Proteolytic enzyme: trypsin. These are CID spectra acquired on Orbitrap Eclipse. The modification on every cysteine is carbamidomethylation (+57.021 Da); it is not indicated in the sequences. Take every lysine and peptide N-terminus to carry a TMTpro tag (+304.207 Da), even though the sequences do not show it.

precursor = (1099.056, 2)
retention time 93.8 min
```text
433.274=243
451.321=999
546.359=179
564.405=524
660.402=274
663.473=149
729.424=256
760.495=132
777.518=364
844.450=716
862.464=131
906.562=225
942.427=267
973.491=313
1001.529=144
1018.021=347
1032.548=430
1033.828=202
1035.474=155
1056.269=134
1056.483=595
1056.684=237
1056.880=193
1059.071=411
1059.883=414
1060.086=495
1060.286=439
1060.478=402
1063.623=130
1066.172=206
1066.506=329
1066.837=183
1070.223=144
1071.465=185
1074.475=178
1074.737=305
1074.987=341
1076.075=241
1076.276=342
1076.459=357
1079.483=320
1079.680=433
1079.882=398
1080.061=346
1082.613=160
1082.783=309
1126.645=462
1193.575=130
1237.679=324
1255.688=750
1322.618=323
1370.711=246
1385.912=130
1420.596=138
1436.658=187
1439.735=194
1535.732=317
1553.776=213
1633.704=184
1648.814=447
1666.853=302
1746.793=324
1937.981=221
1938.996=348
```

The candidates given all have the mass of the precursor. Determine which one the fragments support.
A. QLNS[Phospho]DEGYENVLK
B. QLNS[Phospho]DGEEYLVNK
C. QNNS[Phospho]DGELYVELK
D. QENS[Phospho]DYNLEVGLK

A fits best. Matching b and y ions: 16 for A, 10 for B, 5 for C and 5 for D.

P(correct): 99%
Fragment matches:
- y1, 451.321
- y8, 1255.688
- b5-H3PO4, 844.450
- y2, 564.405
- y7, 1126.645
- b12-H3PO4, 1648.814
- y4, 777.518
- b12, 1746.793
- y8-H2O, 1237.679
- b9-H3PO4, 1322.618
- b11-H3PO4, 1535.732
- b6-H3PO4, 973.491
- y12-H3PO4, 1666.853
- b3, 660.402
- b5, 942.427
- b4-H3PO4, 729.424
- y9, 1370.711
- b1, 433.274
- y5, 906.562
- y11-H3PO4, 1553.776
- y10-H3PO4, 1439.735
- b10-H3PO4, 1436.658
- b6, 1071.465
- b11, 1633.704
- b2, 546.359
- y3, 663.473
- b9, 1420.596
- y4-NH3, 760.495
- b8-H3PO4, 1193.575